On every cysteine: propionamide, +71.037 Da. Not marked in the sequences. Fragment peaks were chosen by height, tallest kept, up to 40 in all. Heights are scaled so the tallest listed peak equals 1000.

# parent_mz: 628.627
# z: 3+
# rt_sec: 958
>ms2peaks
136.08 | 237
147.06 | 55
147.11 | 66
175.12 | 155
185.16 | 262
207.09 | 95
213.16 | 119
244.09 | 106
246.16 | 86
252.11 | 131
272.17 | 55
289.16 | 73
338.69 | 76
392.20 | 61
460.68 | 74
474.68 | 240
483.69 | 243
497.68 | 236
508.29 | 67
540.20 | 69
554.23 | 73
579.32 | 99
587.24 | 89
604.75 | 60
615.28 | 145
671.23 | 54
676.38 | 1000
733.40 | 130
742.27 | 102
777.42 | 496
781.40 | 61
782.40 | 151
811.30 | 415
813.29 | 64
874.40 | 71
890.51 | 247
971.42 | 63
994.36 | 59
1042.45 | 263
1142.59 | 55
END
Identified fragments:
175.12: y(1)
246.16: y(2)
508.29: y(4)
579.32: y(5)
676.38: y(6)
338.69: y(6) 2+
777.42: y(7)
890.51: y(8)
1142.59: y(10)
252.11: b(2)
540.20: b(4)
671.23: b(5)
742.27: b(6)
994.36: b(8)
497.68: b(8) 2+
554.23: b(9) 2+
604.75: b(10) 2+
136.08: Y immonium
Top hit: HNNCMAS[Formyl]HLTPAVYAR
Match confidence: very likely
Modifications: formylation on S7 | Elemental formula: C79H122N26O24S2 | Calculated monoisotopic mass: 1882.8567 Da | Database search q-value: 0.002 | Protein: Creatine kinase U-type, mitochondrial (CKMT1A, P12532) | Position in protein: 59-74 | Taxon: Homo sapiens | Neutral mass: 1882.859 Da | Residues the ladder does not order: H1-N2, N3-C4, S7-H8, V13-Y14

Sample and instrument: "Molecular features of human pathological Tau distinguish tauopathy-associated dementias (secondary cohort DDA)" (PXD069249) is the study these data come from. The biological source of the sample is Homo sapiens. Conditions of this sample: material: brain tissue, Brodmann area 39; extract: sarkosyl-insoluble fraction; clinical group: progressive supranuclear palsy. Peptides were produced with trypsin as the protease. Peptides were fragmented with HCD and the spectra were recorded on Q Exactive HF.